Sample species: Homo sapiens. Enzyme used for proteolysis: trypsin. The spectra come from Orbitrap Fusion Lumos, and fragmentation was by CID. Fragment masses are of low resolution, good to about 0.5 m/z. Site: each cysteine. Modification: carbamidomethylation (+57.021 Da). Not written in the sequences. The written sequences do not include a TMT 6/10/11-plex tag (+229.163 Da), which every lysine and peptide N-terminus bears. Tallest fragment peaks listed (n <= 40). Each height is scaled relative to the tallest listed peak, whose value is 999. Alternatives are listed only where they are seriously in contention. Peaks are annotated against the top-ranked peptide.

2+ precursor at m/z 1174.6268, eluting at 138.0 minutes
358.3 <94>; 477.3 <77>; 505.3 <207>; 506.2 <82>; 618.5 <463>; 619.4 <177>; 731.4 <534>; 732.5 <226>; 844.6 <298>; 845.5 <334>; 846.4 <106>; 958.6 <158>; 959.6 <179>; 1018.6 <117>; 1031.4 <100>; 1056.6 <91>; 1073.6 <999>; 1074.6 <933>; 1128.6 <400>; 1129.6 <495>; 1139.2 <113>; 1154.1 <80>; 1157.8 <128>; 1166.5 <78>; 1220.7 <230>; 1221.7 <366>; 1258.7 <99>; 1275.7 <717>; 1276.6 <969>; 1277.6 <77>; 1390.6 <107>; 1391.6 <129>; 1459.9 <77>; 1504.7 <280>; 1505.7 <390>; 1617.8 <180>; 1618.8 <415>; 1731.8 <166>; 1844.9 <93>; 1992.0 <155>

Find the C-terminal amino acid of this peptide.
Arginine (R)

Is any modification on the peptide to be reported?
No, there is none to report.

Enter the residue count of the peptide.
Its length is 18 residues.

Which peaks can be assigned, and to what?
845.5 is y7, 1031.4 is y9, 1128.6 is y10, 1275.7 is y11, 1390.6 is y12, 1504.7 is y13, 1617.8 is y14, 358.3 is b1, 505.3 is b2, 618.5 is b3, 844.6 is b5, 958.6 is b6, 1073.6 is b7, 1220.7 is b8, 1056.6 is b7-NH3, 477.3 is a2, 731.4 is b4 or y6, 1166.5 is precursor-NH3++, 506.2 is b2 isotope, 619.4 is b3 isotope, 846.4 is y7 isotope

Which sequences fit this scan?
QFLILNDFPSVNEAIDQR
Match probability: 0.99